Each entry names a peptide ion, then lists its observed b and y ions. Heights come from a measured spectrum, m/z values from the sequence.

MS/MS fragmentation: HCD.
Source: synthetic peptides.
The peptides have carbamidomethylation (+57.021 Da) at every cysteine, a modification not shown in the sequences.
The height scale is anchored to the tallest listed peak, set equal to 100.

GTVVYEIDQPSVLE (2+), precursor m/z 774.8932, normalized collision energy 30
148.0604 51 y1
159.0764 3 b2
258.1448 25 b3
261.1445 100 y2
357.2133 26 b4
360.2129 4 y3
447.2449 2 y4
520.2766 11 b5
544.2977 73 y5
649.3192 21 b6
672.3563 4 y6
762.4033 13 b7
787.3832 2 y7
877.4302 8 b8
900.4673 3 y8
1005.4888 13 b9
1102.5415 2 b10
1189.5735 3 b11
1288.6420 3 b12

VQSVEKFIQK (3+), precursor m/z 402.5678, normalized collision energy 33
147.1128 100 y1
228.1343 45 b2
275.1714 58 y2
315.1663 20 b3
332.2130 9 y5²⁺
388.2554 47 y3
396.7343 13 y6²⁺
446.2686 15 y7²⁺
489.7846 25 y8²⁺
535.3239 95 y4
663.4188 58 y5
792.4614 80 y6
891.5298 18 y7
978.5618 9 y8

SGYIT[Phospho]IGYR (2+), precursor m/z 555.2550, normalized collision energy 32
145.0608 10 b2
175.1190 19 y1
308.1241 57 b3
338.1823 6 y2
395.2037 100 y3
401.6966 6 y6²⁺
421.2082 2 b4
483.2282 3 y7²⁺
508.2878 34 y4
689.3018 16 y5
802.3859 6 y6
965.4492 3 y7

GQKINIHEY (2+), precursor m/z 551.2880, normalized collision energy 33
182.0812 69 y1
186.0873 56 b2
311.1237 9 y2
314.1823 10 b3
396.2298 34 b7²⁺
427.2664 27 b4
448.1827 100 y3
458.7480 52 y7²⁺
460.7511 35 b8²⁺
522.7773 5 y8²⁺
541.3093 15 b5
561.2667 19 y4
654.3933 32 b6
675.3097 64 y5
788.3937 91 y6
791.4523 27 b7
916.4887 80 y7

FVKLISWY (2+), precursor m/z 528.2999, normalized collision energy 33
182.0812 100 y1
247.1441 12 b2
368.1605 17 y2
375.2391 10 b3
455.1925 5 y3
488.3231 37 b4
568.2766 2 y4
601.4072 20 b5
688.4392 30 b6
809.4556 41 y6
874.5186 11 b7
908.5240 8 y7

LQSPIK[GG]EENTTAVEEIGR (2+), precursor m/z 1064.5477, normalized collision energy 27
175.1190 3 y1
232.1404 14 y2
242.1499 13 b2
329.1819 8 b3
345.2245 7 y3
474.2671 12 y4
539.3188 6 b5
603.3097 22 y5
702.3781 16 y6
773.4152 13 y7
781.4567 14 b6
795.3919 18 y13²⁺
851.9340 5 y14²⁺
874.4629 13 y8
900.4603 100 y15²⁺
910.4993 6 b7
943.9763 87 y16²⁺
975.5106 12 y9
1089.5535 16 y10
1218.5961 28 y11
1254.6324 3 b10
1347.6387 49 y12
1525.7856 4 b13
1589.7766 20 y13
1702.8606 3 y14
1799.9133 7 y15
1886.9454 4 y16

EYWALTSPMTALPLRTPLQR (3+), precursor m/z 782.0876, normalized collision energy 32
175.1190 6 y1
293.1132 12 b2
479.1925 12 b3
490.8036 2 y8²⁺
550.2296 12 b4
582.8642 1 y10²⁺
633.3881 2 y11²⁺
663.3137 3 b5
747.4347 41 y13²⁺
790.9507 48 y14²⁺
841.4745 100 y15²⁺
898.0165 57 y16²⁺
933.5351 53 y17²⁺
1026.5748 16 y18²⁺

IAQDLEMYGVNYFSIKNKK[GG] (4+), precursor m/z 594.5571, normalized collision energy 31
185.1284 6 b2
261.1557 8 y1
313.1870 4 b3
389.2507 4 y2
428.2140 13 b4
489.7902 4 y7²⁺
503.2936 7 y3
525.6157 5 y12³⁺
541.2980 6 b5
571.3218 10 y8²⁺
628.3433 41 y9²⁺
631.3886 10 y4
670.3406 19 b6
677.8775 19 y10²⁺
706.3882 100 y11²⁺
744.4727 3 y5
787.9199 53 y12²⁺
801.3811 10 b7
831.5047 11 y6
853.4402 16 y13²⁺
917.9614 2 y14²⁺
978.5731 12 y7
1021.4659 2 b9
1141.6365 3 y8
1255.6793 3 y9

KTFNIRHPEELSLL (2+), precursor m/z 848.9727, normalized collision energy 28
132.1019 5 y1
230.1499 4 b2
245.1860 6 y2
332.2180 2 y3
377.2183 2 b3
445.3021 2 y4
449.2563 1 b7²⁺
491.2613 2 b4
497.7827 2 b8²⁺
562.3040 14 b9²⁺
574.3447 2 y5
626.8253 47 b10²⁺
660.8671 2 y11²⁺
683.3673 75 b11²⁺
726.8834 100 b12²⁺
734.4014 8 y12²⁺
760.4464 22 b6
783.4254 99 b13²⁺
784.9252 11 y13²⁺
800.4400 19 y7
897.5054 34 b7
937.4989 7 y8
1123.6007 6 b9
1252.6433 6 b10
1320.7271 3 y11
1365.7274 2 b11
1467.7954 4 y12

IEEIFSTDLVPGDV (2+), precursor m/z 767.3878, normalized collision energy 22
233.1132 1 y2
372.1765 2 b3
387.1874 100 y4
485.2606 1 b4
486.2558 4 y5
632.3290 1 b5
935.4357 3 b8
1048.5198 7 b9
1049.5150 3 y10
1147.5881 19 b10